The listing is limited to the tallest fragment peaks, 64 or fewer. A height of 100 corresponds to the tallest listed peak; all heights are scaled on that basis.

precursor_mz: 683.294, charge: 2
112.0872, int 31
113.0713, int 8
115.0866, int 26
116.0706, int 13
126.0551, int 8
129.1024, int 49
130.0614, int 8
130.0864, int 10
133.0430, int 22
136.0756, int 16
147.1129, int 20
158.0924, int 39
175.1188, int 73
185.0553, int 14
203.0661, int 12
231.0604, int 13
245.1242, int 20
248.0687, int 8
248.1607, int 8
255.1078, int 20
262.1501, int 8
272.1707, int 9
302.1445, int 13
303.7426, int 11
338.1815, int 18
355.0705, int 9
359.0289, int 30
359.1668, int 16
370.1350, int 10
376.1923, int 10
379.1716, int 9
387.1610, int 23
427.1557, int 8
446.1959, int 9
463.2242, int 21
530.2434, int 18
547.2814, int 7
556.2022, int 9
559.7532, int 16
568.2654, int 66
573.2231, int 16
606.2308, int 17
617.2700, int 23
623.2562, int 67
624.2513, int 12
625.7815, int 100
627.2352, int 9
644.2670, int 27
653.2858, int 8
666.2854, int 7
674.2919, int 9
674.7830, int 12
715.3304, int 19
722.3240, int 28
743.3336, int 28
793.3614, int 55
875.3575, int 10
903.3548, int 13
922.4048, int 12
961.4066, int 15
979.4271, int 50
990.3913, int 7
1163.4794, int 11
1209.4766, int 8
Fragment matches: y12++ 625.7815, y1 175.1188, y6 623.2562, y11++ 568.2654, y8 793.3614, y10 979.4271, y1-NH3 158.0924, Imm-R-NH3 112.0872, b7 743.3336, y7 722.3240, b6 644.2670, y12-NH3++ 617.2700, b3 387.1610, Imm-C(cam) 133.0430, y5 463.2242, y2-NH3 245.1242, a7 715.3304, y6-NH3 606.2308, a3 359.1668, y11-NH3++ 559.7532, b5 573.2231, y10-H2O 961.4066, y3-NH3 302.1445, b2 231.0604, b8 903.3548, parent-NH3++ 674.7830, y9 922.4048, a2 203.0661, y4 376.1923, b3-NH3 370.1350, b5-NH3 556.2022, y5-NH3 446.1959, parent-H2O++ 674.2919, b6-NH3 627.2352, y2 262.1501, internal C(cam)S 248.0687, b4-NH3 427.1557, b9 990.3913
Rank 1: DDRGEAVC(cam)SGGSR
Estimated confidence: 0.99
Alternatives: none in contention
Calculated monoisotopic mass: 1364.5739 Da; Intensity explained: 72%; Cleavages seen: 11 of 12; Stretches of unproven order: none

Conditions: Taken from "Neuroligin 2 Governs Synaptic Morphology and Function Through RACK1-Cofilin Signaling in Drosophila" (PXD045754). The material is from Drosophila melanogaster. Recorded for this sample: extract: affinity pull-down. The sample was digested using trypsin. Instrument: Q Exactive; fragmentation: HCD.